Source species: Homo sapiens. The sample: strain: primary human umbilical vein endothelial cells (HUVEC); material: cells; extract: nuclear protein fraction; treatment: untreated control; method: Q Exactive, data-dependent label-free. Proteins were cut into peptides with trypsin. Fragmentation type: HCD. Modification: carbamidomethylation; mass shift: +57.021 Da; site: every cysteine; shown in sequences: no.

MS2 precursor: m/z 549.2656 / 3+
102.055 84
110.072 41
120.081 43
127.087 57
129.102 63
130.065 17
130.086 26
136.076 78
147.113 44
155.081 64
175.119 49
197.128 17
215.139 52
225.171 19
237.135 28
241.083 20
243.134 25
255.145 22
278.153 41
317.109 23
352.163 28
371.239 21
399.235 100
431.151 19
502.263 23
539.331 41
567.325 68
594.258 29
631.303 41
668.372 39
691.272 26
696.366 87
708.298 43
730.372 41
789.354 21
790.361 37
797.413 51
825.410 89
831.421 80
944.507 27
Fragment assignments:
ion	m/z
y1 +K	147.113
y2 +M	278.153
y5 +SND	594.258
y6 +N	708.298
b3 +RIE	399.235
b5 +PA	567.325
b6 +E	696.366
b7 +E	825.410
y1-H2O	129.102
y1-NH3	130.086
y6-NH3	691.272
b2-NH3++	127.087
a3	371.239
a5	539.331
a6	668.372
a7	797.413
SND internal	317.109
NSND internal	431.151
imm. E	102.055
Sequence: RIEPAEELNSNDMK, high, 99%
Chemical formula: C67H112N20O26S | Theoretical neutral mass: 1644.7777 Da | Protein match: Proliferation marker protein Ki-67 (MKI67, P46013) | Position in protein: 3058-3071 | Organism: Homo sapiens